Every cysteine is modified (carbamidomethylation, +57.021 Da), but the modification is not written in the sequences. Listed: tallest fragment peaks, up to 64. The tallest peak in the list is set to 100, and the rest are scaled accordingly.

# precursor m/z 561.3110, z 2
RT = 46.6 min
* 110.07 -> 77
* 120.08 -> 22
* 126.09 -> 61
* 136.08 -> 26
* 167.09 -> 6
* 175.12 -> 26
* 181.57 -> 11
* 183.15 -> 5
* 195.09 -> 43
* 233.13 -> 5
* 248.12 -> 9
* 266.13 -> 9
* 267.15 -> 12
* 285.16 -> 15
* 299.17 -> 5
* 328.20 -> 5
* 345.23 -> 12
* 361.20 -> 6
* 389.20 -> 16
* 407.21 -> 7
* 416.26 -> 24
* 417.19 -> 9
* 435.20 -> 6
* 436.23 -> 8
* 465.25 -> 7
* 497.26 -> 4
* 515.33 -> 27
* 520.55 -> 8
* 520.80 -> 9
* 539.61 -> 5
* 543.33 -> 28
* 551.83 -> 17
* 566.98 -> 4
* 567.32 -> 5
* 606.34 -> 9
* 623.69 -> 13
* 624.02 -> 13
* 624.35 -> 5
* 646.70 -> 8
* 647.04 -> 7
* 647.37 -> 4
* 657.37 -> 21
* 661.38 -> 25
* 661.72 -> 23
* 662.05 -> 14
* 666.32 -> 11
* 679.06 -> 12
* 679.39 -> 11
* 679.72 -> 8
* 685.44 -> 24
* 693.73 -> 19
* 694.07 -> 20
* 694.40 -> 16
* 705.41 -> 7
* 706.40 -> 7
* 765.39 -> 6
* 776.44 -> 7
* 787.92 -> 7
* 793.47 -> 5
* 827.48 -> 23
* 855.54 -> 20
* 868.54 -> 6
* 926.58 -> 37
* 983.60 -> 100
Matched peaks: 120.08 = immonium F | 126.09 = immonium K(ac)-NH3 | 175.12 = y1+ | 267.15 = a2+ | 465.25 = b3+ | 543.33 = y5+ | 657.37 = y6+ | 827.48 = y7+
Interpretation: FFK(ac)NPSALR - highly likely, 90%
Chemical formula: C53H80N14O13
Monoisotopic mass: 1120.6029 Da
Precursor mass error: +4.0 ppm
Bonds covered: 4 of 8
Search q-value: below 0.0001
From protein: Sister chromatid cohesion protein 2 (SCC2, Q04002)
Species: Saccharomyces cerevisiae
Measured neutral mass: 1120.607 Da

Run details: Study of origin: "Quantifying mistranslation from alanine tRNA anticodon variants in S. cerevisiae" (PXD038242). Species: Saccharomyces cerevisiae. The digesting enzyme was trypsin. Acquisition: HCD on Orbitrap Eclipse.